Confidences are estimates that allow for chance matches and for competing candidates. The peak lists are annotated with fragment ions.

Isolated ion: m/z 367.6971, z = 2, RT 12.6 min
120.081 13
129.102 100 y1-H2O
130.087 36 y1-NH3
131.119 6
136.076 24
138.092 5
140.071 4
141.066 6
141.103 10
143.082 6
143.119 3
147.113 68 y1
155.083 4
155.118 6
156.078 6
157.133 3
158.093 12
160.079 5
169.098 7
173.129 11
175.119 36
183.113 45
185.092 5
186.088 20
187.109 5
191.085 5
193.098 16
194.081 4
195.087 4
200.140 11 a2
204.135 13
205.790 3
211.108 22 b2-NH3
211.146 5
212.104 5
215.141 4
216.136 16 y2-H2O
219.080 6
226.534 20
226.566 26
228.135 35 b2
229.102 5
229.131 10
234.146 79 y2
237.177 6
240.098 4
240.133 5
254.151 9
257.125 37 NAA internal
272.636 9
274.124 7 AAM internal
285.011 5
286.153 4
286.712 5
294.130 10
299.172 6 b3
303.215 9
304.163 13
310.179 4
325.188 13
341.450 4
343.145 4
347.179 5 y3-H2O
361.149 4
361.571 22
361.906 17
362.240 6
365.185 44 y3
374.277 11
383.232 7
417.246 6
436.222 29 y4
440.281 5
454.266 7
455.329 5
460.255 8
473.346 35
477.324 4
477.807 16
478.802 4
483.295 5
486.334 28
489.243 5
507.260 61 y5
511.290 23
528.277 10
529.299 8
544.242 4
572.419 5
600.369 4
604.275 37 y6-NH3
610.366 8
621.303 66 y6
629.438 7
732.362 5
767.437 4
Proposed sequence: LNAAMSK
Confidence: 0.99
Calculated mass: 733.3793 Da
Intensity explained: 47%
Precursor neutral mass: 733.380 Da

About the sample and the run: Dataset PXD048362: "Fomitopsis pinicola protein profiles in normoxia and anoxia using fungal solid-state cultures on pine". The specimen is from Fomitopsis pinicola. The protein sample was treated with trypsin for digestion. Spectra were acquired on Orbitrap Exploris 480.